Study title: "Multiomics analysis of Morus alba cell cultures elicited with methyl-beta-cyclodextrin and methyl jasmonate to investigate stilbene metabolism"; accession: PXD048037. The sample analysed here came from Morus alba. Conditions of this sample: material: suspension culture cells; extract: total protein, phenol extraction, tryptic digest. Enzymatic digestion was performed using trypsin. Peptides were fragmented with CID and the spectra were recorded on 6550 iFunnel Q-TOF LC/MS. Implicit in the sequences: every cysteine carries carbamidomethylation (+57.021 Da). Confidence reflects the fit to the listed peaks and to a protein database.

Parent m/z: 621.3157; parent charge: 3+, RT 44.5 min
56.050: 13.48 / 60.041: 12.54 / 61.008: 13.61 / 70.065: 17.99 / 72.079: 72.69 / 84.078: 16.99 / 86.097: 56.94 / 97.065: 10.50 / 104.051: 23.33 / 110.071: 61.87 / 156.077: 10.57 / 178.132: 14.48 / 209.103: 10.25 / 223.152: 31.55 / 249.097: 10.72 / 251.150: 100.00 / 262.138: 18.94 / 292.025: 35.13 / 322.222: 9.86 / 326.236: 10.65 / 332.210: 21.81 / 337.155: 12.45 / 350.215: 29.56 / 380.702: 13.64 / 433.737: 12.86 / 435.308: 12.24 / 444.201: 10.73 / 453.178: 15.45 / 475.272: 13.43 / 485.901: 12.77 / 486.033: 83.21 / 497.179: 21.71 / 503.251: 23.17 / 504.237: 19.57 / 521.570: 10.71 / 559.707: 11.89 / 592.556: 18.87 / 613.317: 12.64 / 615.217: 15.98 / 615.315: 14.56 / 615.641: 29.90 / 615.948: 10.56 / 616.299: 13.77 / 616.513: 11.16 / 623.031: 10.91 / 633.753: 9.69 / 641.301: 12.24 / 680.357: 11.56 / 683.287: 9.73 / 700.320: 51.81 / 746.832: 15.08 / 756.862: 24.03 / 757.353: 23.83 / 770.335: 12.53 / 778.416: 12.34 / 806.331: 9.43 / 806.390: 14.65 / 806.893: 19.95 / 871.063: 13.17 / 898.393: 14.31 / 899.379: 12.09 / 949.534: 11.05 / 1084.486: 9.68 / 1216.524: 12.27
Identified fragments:
| m/z | ion |
|---|---|
| 262.14 | y2 +DK |
| 504.24 | y5 +AGN |
| 641.30 | y6 +H |
| 770.34 | y7 +E |
| 898.39 | y8 +Q |
| 1084.49 | y10 +SV |
| 700.32 | y13^2+ +PSM |
| 756.86 | y14^2+ +L |
| 806.39 | y15^2+ +V |
| 251.15 | b2 +HL |
| 350.22 | b3 +V |
| 778.42 | b7 |
| 332.21 | b3-H2O |
| 380.70 | b7-H2O^2+ |
| 223.15 | a2 |
| 322.22 | a3 |
| 615.32 | prec-H2O^3+ |
| 615.64 | prec-NH3^3+ |
| 209.10 | int HA |
| 70.07 | immonium P |
| 72.08 | immonium V |
| 86.10 | immonium L/I |
| 104.05 | immonium M |
| 110.07 | immonium H |
| 806.89 | y15^2+ isotope |
Possible peptides:
1. HLVLPSMSVQEHAGNDK, 99%
Molecular formula: C79H128N24O26S; Calculated monoisotopic mass: 1860.9152 Da; From protein: Ran-binding protein 1-b-like protein (L484_007590, W9RUR3); Residues the ladder does not order: H1-L2, P5-M7, S8-V9, A13-N15, D16-K17